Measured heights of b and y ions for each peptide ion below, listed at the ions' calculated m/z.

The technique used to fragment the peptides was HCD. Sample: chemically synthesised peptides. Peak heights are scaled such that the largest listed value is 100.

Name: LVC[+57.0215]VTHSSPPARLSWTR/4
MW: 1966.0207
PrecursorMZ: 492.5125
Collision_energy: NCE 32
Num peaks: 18
175.119 7 y1
213.160 9 b2
361.873 2 y9+++
465.581 22 y12+++
493.780 6 y8++
499.264 15 y13+++
532.286 7 y14+++
542.307 25 y9++
549.278 2 y4
585.630 100 y15+++
585.823 26 y10++
618.653 32 y16+++
629.339 80 y11++
662.362 4 y5
697.868 51 y12++
748.392 77 y13++
797.926 23 y14++
877.941 6 y15++

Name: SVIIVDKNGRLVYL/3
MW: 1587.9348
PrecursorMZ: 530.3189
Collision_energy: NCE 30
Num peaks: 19
132.102 25 y1
187.108 60 b2
295.165 29 y2
300.192 22 b3
413.276 5 b4
463.769 3 b9++
481.793 10 y8++
539.306 12 y9++
588.840 49 y10++
598.362 4 b11++
645.382 56 y11++
647.896 8 b12++
701.924 100 y12++
720.440 9 y6
729.427 5 b13++
834.483 18 y7
962.578 8 y8
1077.605 16 y9
1176.674 13 y10

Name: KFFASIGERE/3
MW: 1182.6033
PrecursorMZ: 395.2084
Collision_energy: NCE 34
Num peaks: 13
148.060 5 y1
217.106 1 y3++
245.616 2 y4++
276.171 2 b2
302.158 1 y5++
304.162 12 y2
423.239 5 b3
433.204 8 y3
490.226 100 y4
494.276 8 b4
581.308 12 b5
603.310 8 y5
690.342 2 y6

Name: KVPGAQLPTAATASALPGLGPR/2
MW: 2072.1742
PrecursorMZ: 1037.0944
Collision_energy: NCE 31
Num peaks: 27
175.119 3 y1
228.171 2 b2
272.172 1 y2
329.193 3 y3
581.341 3 b6
596.352 17 y6
690.386 3 y15++
694.425 10 b7
709.436 4 y7
746.928 1 y16++
780.473 3 y8
867.505 6 y9
923.513 42 y20++
938.542 7 y10
963.562 1 b10
973.047 2 y21++
1034.599 1 b11
1039.589 11 y11
1110.627 13 y12
1181.664 6 y13
1282.711 5 y14
1379.764 100 y15
1477.837 1 b16
1492.848 12 y16
1620.907 4 y17
1691.944 1 y18
1748.965 2 y19

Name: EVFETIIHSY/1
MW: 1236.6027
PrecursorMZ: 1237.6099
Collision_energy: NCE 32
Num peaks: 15
229.118 16 b2
269.113 6 y2
376.187 20 b3
406.172 100 y3
505.229 24 b4
519.256 28 y4
606.277 49 b5
632.340 8 y5
719.361 25 b6
733.388 10 y6
832.445 10 b7
862.430 3 y7
969.504 18 b8
1009.499 4 y8
1056.536 11 b9

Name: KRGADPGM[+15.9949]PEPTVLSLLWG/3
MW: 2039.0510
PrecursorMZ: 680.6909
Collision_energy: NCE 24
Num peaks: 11
262.119 30 y2
375.203 3 y3
415.203 3 b8++
528.289 3 b5
627.301 1 b12++
676.835 3 b13++
733.377 4 b14++
776.893 9 b15++
829.398 1 b8
833.435 35 b16++
889.977 100 b17++

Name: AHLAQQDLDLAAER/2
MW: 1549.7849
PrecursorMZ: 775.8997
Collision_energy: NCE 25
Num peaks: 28
175.119 8 y1
209.103 100 b2
304.162 4 y2
322.187 74 b3
375.199 10 y3
393.224 27 b4
446.236 8 y4
521.283 20 b5
559.320 23 y5
579.791 2 y10++
588.804 1 b11++
649.342 12 b6
671.852 7 y12++
674.347 10 y6
740.381 34 y13++
764.369 11 b7
787.431 16 y7
877.453 6 b8
902.458 23 y8
992.480 12 b9
1030.516 31 y9
1105.564 5 b10
1158.575 42 y10
1176.601 6 b11
1229.612 86 y11
1247.638 2 b12
1342.696 80 y12
1376.680 5 b13